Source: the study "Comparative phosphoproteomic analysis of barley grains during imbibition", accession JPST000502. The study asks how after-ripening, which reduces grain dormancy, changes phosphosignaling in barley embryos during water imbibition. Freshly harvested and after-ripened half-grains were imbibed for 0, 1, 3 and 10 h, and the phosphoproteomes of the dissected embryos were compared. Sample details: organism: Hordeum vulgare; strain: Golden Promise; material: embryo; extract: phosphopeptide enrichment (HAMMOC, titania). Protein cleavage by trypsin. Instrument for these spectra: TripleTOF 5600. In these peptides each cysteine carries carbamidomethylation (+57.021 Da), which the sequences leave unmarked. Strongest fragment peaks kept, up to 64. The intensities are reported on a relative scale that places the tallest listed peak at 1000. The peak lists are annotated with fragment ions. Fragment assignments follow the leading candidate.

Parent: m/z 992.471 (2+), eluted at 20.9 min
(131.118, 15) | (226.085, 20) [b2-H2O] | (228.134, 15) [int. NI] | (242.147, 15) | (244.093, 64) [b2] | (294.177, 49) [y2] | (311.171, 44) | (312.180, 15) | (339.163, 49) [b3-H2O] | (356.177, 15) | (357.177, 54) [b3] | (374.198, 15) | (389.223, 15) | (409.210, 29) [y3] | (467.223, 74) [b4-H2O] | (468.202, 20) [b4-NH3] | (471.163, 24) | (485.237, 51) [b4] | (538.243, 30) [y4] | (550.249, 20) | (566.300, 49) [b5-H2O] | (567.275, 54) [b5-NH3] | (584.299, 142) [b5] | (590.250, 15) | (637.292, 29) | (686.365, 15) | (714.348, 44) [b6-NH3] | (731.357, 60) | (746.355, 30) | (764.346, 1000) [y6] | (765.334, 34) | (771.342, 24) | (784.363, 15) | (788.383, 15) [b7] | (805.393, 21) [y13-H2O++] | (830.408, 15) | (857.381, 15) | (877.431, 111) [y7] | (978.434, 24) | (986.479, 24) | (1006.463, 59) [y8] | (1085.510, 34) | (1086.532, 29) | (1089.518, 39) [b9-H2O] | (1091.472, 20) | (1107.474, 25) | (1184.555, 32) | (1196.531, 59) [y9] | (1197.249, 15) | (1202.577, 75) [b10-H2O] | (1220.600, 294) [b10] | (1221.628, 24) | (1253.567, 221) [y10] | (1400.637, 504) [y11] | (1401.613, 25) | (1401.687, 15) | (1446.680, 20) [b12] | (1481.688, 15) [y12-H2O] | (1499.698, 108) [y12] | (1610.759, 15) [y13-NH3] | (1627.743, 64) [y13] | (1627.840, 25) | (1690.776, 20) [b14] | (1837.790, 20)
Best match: ENIQVFGW[+3.9949]EIPEEDFK
Estimated confidence: 90%
Could also be: -
Modifications: oxidation to kynurenine on W8 | Elemental formula: C91H130N20O30 | Cleavages seen: 12 of 15 | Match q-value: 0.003 | Neutral mass: 1982.927 Da | Residues the ladder does not order: E1-N2, P11-E12, F15-K16